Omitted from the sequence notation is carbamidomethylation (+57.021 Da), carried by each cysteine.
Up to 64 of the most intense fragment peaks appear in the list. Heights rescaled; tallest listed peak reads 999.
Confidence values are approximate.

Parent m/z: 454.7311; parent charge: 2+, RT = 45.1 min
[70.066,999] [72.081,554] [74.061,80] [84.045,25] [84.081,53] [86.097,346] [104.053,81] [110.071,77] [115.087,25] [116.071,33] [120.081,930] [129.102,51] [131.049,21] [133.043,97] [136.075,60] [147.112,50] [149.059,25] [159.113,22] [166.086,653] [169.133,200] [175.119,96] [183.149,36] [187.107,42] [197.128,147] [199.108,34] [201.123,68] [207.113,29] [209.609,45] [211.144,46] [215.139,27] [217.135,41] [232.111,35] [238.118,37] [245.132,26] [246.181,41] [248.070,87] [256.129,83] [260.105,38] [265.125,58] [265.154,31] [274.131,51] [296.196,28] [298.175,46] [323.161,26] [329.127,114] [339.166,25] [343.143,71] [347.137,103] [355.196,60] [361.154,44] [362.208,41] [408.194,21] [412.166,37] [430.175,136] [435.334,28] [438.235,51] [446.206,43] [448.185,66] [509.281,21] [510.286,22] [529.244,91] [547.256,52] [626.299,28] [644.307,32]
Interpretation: VSCVTPVF
ID confidence: very strong
Calculated monoisotopic mass: 907.4473 Da; Error: +0.3 ppm; Bond coverage: 6 of 7; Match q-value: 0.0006; Precursor neutral mass: 907.448 Da; Residues whose order the peaks leave open: V1-S2
Fragment assignments: 70.066 (imm P), 72.081 (imm V), 74.061 (imm T), 120.081 (imm F), 133.043 (imm C(cam)), 159.113 (a2), 166.086 (y1), 169.133 (internal-PV-CO), 187.107 (b2), 197.128 (internal-PV), 199.108 (internal-TP), 201.123 (internal-VT), 232.111 (internal-CV-CO), 248.070 (internal-SC), 260.105 (internal-CV), 265.154 (y2), 298.175 (internal-VTP), 329.127 (b3-H2O), 343.143 (internal-CVT-H2O), 347.137 (b3), 361.154 (internal-CVT), 362.208 (y3), 446.206 (b4), 448.185 (internal-SCVT), 529.244 (b5-H2O), 547.256 (b5), 626.299 (b6-H2O), 644.307 (b6)

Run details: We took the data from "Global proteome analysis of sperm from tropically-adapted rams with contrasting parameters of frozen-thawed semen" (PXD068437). The sample was prepared from Ovis aries. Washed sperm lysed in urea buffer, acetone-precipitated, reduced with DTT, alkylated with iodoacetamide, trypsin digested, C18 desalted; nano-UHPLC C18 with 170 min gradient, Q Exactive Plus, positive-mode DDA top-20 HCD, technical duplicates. Sample details: strain: hair sheep. The proteins underwent trypsin digestion. Note that the instrument was Q Exactive Plus.